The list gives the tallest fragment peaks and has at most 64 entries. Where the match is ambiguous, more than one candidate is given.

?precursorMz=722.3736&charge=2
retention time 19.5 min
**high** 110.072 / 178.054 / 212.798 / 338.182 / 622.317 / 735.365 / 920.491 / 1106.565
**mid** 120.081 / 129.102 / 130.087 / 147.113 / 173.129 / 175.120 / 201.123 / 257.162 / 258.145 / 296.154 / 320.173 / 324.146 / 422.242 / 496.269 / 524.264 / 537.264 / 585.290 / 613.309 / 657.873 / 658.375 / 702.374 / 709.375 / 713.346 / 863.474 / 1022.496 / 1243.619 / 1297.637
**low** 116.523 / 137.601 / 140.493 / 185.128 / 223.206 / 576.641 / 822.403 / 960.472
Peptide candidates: {"TVHWGKPTDFQK": "99%"}
Modifications: none
Elemental formula: C67H98N18O18
Error: +1.4 ppm
Explained intensity: 76%
Bond coverage: 9 of 11
Organism: Danio rerio
Measured neutral mass: 1442.733 Da
Order not shown by the fragments: T1-V2, P7-T8
Marked peaks:
immonium H	110.072
immonium F	120.081
y1-H2O	129.102
y1-NH3	130.087
y1	147.113
a2	173.129
b2	201.123
y2-H2O	257.162
y2-NH3	258.145
b3-H2O	320.173
internal-HW	324.146
b3	338.182
y3	422.242
a4	496.269
b4	524.264
y4	537.264
b10++	585.290
y10-H2O++	613.309
y10++	622.317
b6	709.375
y6	735.365
y7	863.474
y8	920.491
b9	1022.496
y9	1106.565
y10	1243.619
b11	1297.637

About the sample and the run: Source organism: Danio rerio. Label-free proteomics of the zebrafish gastrointestinal tract to identify proteins underlying sexual dimorphism in digestion, absorption and drug metabolism. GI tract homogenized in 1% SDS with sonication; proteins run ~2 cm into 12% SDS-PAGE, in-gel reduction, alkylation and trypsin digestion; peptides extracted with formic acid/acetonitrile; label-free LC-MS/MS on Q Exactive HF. Experimental condition: material: gastrointestinal tract. The enzyme used for digestion was trypsin. The instrument in this experiment was Q Exactive HF; ions were fragmented by HCD.